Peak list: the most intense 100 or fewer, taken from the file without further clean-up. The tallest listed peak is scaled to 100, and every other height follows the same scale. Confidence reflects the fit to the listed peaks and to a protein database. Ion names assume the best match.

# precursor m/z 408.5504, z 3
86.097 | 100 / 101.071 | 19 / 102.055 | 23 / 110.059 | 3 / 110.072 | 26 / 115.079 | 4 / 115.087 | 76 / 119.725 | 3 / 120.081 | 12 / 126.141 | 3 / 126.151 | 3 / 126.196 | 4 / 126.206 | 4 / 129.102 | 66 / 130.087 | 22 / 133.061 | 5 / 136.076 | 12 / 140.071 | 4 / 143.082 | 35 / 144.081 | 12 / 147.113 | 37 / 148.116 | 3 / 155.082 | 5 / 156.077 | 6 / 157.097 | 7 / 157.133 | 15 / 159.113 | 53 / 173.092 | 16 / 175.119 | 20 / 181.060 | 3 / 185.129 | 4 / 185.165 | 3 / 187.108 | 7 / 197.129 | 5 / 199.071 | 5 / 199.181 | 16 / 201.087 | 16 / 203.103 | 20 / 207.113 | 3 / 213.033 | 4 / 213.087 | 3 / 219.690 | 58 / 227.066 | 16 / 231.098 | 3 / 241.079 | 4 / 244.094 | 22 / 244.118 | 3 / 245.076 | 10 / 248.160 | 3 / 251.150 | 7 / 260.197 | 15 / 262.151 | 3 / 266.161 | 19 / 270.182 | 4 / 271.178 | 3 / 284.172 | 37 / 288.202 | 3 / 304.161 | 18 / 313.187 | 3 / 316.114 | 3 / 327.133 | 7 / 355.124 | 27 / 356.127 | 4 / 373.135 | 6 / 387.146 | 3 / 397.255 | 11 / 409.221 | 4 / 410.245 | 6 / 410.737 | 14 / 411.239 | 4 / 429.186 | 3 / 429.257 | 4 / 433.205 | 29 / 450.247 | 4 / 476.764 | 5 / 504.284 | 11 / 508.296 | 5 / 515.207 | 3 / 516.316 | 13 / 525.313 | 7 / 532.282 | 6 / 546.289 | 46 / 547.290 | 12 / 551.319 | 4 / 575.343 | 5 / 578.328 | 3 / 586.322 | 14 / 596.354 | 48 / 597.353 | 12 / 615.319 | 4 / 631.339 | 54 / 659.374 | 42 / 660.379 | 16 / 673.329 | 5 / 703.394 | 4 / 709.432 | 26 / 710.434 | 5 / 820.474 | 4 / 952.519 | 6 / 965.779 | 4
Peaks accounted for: 86.097 -> immonium L/I, 101.071 -> immonium Q, 102.055 -> immonium E, 110.072 -> immonium H, 115.087 -> a2, 129.102 -> y1-H2O, 130.087 -> y1-NH3, 143.082 -> b2, 147.113 -> y1, 148.116 -> y1 iso1, 266.161 -> y2-H2O, 284.172 -> y2, 313.187 -> int(QLA), 316.114 -> int(AED), 355.124 -> int(EDQ-H2O), 356.127 -> int(EDQ-H2O) iso1, 373.135 -> int(EDQ), 387.146 -> b4, 397.255 -> y3, 410.737 -> y7-NH3(2+), 411.239 -> y7-NH3(2+) iso1, 450.247 -> int(AQIH), 476.764 -> y8(2+), 508.296 -> y4-NH3, 515.207 -> b5, 525.313 -> y4, 532.282 -> y9-H2O(2+), 596.354 -> y5, 597.353 -> y5 iso1, 709.432 -> y6, 710.434 -> y6 iso1, 820.474 -> y7-NH3, 952.519 -> y8
Peptide call: AAEDQLAQIHK
Reliability: 99%
Mods: none | Molecular formula: C52H86N16O18 | Calculated mass: 1222.6306 Da | Taxon: Drosophila melanogaster | Residues the ladder does not order: none

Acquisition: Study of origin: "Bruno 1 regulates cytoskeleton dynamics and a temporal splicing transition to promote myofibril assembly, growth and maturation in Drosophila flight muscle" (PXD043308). Sample from Drosophila melanogaster. Sample details: material: flight muscle. Peptides were produced with trypsin as the protease. Spectra were recorded on Q Exactive HF using HCD fragmentation.